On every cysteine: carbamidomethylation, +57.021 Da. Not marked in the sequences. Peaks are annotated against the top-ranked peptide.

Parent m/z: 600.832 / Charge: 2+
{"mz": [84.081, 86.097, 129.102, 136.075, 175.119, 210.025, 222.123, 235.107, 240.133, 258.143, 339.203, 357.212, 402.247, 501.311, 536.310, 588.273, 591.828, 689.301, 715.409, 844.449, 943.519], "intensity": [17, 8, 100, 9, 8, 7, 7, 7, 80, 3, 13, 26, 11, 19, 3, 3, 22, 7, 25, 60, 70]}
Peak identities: 84.081 imm. K-NH3, 86.097 imm. L/I, 175.119 y_1, 240.133 b_2-H2O, 258.143 b_2, 339.203 b_3-H2O, 357.212 b_3, 402.247 y_3, 501.311 y_4, 536.310 y_9²⁺, 591.828 precursor-H2O²⁺, 715.409 y_6, 844.449 y_7, 943.519 y_8
Proposed sequence: EKVEDVVLNR
How sure: 99%
Elemental formula: C51H89N15O18 | Intensity explained: 72% | Species: Pseudomonas putida | Residues whose order the peaks leave open: D5-V6, L8-N9

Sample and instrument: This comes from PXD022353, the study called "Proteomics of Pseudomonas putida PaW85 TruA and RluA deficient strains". Origin (species): Pseudomonas putida KT2440. Experimental condition: strain: PaW85 (KT2440 isogenic); material: whole cells; genotype: truA deletion; medium: M9 glucose + casamino acids; time: mid-log phase. Digested with trypsin. Instrument: LTQ Orbitrap XL.